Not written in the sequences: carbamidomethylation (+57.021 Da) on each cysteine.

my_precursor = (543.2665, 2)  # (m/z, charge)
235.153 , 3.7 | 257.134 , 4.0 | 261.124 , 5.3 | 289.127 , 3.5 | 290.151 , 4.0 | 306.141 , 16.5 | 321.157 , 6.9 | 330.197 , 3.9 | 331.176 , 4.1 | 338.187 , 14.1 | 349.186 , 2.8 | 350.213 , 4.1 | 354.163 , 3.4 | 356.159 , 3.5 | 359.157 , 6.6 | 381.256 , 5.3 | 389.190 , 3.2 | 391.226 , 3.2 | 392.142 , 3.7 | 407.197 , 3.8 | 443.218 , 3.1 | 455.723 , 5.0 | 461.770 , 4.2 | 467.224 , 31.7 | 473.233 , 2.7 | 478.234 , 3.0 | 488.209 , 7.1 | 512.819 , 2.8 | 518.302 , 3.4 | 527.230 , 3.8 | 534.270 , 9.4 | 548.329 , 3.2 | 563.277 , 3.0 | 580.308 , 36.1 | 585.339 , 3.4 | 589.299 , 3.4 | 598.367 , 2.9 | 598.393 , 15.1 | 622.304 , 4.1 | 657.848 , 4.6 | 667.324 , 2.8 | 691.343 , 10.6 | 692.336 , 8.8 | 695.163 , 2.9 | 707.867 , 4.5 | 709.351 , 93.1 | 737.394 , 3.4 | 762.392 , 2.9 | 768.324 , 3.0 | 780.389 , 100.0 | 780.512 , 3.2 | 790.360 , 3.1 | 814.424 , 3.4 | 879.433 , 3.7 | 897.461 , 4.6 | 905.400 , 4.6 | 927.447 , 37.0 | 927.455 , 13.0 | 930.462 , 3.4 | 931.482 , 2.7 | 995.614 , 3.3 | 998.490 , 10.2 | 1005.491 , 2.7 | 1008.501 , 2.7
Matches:
1) SAFAELEYR (almost certain)
Modifications: none
Explained intensity: 57%
Bonds covered: 6 of 8
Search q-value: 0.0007
Observed mass: 1084.518 Da
Order taken from the database: E7-R9
Marked peaks: 467.224 y3 +EYR, 580.308 y4 +L, 709.351 y5 +E, 780.389 y6 +A, 927.455 y7 +F, 998.490 y8 +A, 306.141 b3 +SAF, 321.157 y2-NH3, 563.277 y4-NH3, 691.343 y5-H2O, 455.723 y7-NH3++, 488.209 b5-H2O, 290.151 int AFA

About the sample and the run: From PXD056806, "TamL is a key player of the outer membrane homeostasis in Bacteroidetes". The specimen is from Flavobacterium johnsoniae. Conditions of this sample: medium: CYE medium. Digestion protease: trypsin. Instrument = timsTOF Pro.